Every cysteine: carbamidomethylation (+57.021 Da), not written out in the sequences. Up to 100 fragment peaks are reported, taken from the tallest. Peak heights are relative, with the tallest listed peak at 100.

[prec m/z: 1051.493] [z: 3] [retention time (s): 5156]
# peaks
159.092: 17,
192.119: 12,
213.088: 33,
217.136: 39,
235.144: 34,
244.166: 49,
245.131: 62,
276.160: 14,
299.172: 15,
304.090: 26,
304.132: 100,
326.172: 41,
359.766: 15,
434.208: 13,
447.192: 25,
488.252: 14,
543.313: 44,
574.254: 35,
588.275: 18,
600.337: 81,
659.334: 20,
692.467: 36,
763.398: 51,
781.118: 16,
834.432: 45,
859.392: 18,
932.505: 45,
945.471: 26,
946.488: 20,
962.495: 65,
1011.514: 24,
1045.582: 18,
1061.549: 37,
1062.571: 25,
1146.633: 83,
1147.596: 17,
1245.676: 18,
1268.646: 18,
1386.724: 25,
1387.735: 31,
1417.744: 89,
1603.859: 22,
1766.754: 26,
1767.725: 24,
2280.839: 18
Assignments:
m/z 276.16: y2
m/z 543.31: y5
m/z 600.34: y6
m/z 763.40: y7
m/z 834.43: y8
m/z 962.50: y9
m/z 1061.55: y10
m/z 1386.72: y13
m/z 447.19: b4
m/z 1766.75: b16
m/z 945.47: y9-NH3
m/z 299.17: int. VQA
m/z 326.17: int. PDL
m/z 1387.74: y13 isotope
Interpretation: DSPFMAYIHPASGDYNPDLVQAYGPGLEK
Estimated probability: 90%
Other contenders: none close
Mods: none; Formula: C143H206N34O45S; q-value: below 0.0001; Source protein: Filamin B (FLNB, E1BKX7); Position in protein: 629-657; Residues whose order the peaks leave open: D1-F4, M5-N16, P17-L19, P25-L27, E28-K29

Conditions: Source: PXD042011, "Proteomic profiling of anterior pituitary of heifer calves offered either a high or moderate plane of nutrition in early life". The origin of the sample is Bos taurus. The sample: material: anterior pituitary; time: 21 weeks of age. Enzymatic digestion was performed using trypsin. Fragment spectra were generated by HCD and measured on Q Exactive HF.